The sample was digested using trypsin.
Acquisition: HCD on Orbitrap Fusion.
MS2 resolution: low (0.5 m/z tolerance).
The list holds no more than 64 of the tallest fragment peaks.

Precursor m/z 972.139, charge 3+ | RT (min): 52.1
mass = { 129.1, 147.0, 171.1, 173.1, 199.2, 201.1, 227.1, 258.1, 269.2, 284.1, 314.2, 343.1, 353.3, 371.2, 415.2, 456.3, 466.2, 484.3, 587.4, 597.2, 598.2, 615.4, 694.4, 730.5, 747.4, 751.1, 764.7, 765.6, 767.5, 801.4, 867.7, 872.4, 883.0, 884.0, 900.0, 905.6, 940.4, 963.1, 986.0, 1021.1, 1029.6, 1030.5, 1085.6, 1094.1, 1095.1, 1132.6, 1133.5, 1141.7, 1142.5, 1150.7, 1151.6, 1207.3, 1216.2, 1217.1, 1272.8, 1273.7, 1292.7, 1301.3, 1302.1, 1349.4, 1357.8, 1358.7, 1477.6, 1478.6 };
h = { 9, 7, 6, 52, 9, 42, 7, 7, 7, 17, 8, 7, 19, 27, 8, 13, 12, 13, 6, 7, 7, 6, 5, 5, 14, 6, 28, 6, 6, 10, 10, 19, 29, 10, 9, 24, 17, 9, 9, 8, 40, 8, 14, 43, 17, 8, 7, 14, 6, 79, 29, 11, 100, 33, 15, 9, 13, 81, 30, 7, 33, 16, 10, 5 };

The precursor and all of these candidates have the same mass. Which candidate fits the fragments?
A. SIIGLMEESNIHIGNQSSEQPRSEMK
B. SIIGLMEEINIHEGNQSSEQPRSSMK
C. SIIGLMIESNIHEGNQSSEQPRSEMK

Final answer: C, SIIGLMIESNIHEGNQSSEQPRSEMK.

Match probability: 98%
Annotation:
  129.1 y1-H2O
  147.0 y1
  173.1 a2
  201.1 b2
  314.2 b3
  353.3 b4-H2O
  371.2 b4
  456.3 a5
  466.2 b5-H2O
  484.3 b5
  587.4 a6
  597.2 b6-H2O
  615.4 b6
  747.4 y6
  767.5 y20^3
  872.4 y15^2
  905.6 y24^3
  986.0 y17^2
  1029.6 y18^2
  1094.1 y19^2
  1141.7 y20-H2O^2
  1150.7 y20^2
  1207.3 y21-H2O^2
  1216.2 y21^2
  1272.8 y22^2
  1301.3 y23^2
  1357.8 y24^2
  1477.6 y13
  1478.6 y13+i